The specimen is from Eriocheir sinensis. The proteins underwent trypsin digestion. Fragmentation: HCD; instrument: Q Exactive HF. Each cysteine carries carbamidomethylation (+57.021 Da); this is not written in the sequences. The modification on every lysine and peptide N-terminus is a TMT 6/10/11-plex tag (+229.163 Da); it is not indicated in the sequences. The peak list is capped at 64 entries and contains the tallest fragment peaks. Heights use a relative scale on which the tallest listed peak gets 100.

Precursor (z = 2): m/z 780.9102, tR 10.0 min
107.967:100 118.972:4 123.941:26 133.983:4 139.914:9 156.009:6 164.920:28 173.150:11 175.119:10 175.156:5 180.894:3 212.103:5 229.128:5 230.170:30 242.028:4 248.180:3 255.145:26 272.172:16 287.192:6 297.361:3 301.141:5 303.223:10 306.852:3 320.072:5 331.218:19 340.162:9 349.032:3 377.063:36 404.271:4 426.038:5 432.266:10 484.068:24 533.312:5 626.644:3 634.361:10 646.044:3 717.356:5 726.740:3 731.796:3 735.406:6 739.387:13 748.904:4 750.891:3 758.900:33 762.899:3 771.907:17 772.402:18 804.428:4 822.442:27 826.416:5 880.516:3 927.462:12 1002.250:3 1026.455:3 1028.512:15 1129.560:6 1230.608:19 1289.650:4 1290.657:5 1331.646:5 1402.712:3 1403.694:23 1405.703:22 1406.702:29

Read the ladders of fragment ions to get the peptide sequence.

The precursor m/z of 780.9102 at charge 2+ translates to a neutral mass of 1559.806 Da.

y series, C-terminal end first, starting from the mass of water plus a proton (19.018):
y1 175.119: +156.101 = R
y2 272.172: +97.053 = P
y? 739.387: +467.215 = a gap, not read here
y? 826.416: +87.029 = S
y? 927.462: +101.046 = T
y? 1028.512: +101.050 = T
y? 1129.560: +101.048 = T
y? 1230.608: +101.048 = T
MH+ - last y ion: 330.21 = T with the terminal +229.16

Reading from the N-terminal end, the b series starts at a proton (1.007):
b1 331.218: +330.211 = T with the terminal +229.16
b2 432.266: +101.048 = T
b3 533.312: +101.046 = T
b4 634.361: +101.049 = T
b5 735.406: +101.045 = T
b6 822.442: +87.036 = S
b? 1289.650: +467.208 = a gap, not read here
Remainder from the last b ion to MH+ minus water: 253.15 = possibly P + R (order not shown)

So far the sequence reads TTTTTS{467.208}PR, with masses in place of the unread parts.

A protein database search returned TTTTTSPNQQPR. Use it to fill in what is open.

- PNQQ: calculated 467.213, observed 467.208
Total: 1559.811 Da calculated, 1559.806 Da from the precursor.

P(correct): 99%
Fragment matches: 175.119 (y1); 230.170 (cleaved tag); 255.145 (y2-NH3); 272.172 (y2); 303.223 (a1); 331.218 (b1); 340.162 (int(PNQ)); 404.271 (a2); 432.266 (b2); 533.312 (b3); 634.361 (b4); 735.406 (b5); 739.387 (y6); 771.907 (precursor-H2O++); 772.402 (precursor-NH3++); 804.428 (b6-H2O); 822.442 (b6); 826.416 (y7); 927.462 (y8); 1028.512 (y9); 1129.560 (y10); 1230.608 (y11); 1289.650 (b10); 1290.657 (b10 M+1)